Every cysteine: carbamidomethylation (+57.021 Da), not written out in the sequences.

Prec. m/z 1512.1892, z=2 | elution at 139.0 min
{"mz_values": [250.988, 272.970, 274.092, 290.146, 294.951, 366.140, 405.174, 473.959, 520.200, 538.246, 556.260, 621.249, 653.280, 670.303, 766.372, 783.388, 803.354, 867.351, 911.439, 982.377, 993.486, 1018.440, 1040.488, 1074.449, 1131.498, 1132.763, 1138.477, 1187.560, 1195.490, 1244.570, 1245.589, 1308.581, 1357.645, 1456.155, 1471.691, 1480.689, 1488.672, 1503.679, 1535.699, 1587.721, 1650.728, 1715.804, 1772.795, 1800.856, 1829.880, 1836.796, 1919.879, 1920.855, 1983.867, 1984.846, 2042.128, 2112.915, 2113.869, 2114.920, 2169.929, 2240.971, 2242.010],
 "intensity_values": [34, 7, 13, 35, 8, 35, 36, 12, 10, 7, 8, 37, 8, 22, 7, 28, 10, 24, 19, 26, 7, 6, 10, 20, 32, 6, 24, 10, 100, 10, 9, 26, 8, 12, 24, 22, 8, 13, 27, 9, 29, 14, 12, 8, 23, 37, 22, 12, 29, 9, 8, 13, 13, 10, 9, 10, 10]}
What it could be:
1) LPESENLQEFWDNLIGGVDM[Oxidation]VTDDDR (confidence 99%)
Modified residues: oxidation on M20
Elemental formula: C129H195N33O49S
Calculated monoisotopic mass: 3022.3502 Da
Matched intensity: 66%
Bond coverage: 17 of 25
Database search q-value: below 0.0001
Stretches of unproven order: L1-E5, N13-L14, G17-V18, M20-V21, D25-R26
Marked peaks:
290.146,y2
405.174,y3
520.200,y4
621.249,y5
867.351,y7
982.377,y8
1138.477,y10
1195.490,y11
1308.581,y12
1535.699,y14
1650.728,y15
1836.796,y16
1983.867,y17
2112.915,y18
2240.971,y19
556.260,b5
670.303,b6
783.388,b7
911.439,b8
1040.488,b9
1187.560,b10
1488.672,b12
1715.804,b14
803.354,y7-CH4SO
1131.498,y11-CH4SO
1244.570,y12-CH4SO
1919.879,y17-CH4SO
538.246,b5-H2O
653.280,b6-NH3
1503.679,p-NH3++

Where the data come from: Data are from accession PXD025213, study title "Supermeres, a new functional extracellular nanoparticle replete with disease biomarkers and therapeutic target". Sample: Homo sapiens. Digestion of the proteins employed trypsin. Mass spectrometer: Q Exactive Plus. Fragmentation method: HCD.